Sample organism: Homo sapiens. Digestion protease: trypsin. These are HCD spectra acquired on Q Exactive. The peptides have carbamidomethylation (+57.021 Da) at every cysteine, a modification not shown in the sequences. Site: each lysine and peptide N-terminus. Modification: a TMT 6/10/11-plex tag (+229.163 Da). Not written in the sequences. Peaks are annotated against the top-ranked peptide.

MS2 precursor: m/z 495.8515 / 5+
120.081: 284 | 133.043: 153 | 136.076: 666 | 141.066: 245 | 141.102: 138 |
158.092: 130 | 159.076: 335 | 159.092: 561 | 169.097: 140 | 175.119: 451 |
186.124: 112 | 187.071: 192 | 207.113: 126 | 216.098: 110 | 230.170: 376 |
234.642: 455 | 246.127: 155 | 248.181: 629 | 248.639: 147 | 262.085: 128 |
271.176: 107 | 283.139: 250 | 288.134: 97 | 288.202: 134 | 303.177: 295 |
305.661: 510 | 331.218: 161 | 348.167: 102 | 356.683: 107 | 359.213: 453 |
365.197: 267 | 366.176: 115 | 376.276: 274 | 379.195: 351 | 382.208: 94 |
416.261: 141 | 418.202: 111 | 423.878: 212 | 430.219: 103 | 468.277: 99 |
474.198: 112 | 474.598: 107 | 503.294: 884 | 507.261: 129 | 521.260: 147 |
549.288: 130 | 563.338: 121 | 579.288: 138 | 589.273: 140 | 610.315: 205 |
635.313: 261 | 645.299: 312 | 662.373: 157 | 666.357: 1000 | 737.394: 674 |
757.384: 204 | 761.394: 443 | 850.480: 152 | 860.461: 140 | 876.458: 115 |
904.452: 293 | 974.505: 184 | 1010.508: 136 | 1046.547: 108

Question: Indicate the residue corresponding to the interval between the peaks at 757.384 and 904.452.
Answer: The peaks are 147.068 apart, matching phenylalanine (F) with residue mass 147.068.

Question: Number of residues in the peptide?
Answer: Residues: 18.

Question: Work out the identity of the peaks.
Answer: y1 at 175.119, y2 at 303.177, y4 at 579.288, b1 at 359.213, b2^2 at 248.639, b3 at 610.315, b3^2 at 305.661, b4 at 757.384, b4^2 at 379.195, b5 at 904.452, b6^2 at 521.260, b8^2 at 635.313, b8^3 at 423.878, y1-17 at 158.092, y6-64 at 761.394, y7-64 at 860.461, y8-64 at 974.505, a1 at 331.218, a2 at 468.277, a5 at 876.458, internal PAN at 283.139, internal HLD at 366.176, internal PANV at 382.208, F immonium at 120.081, intact tag at 230.170

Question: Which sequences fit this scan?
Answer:
1. EHNFFHLDPANVVM[Oxidation]FEQR [probable, 90%]

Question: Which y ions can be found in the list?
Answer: y1, y2 and y4.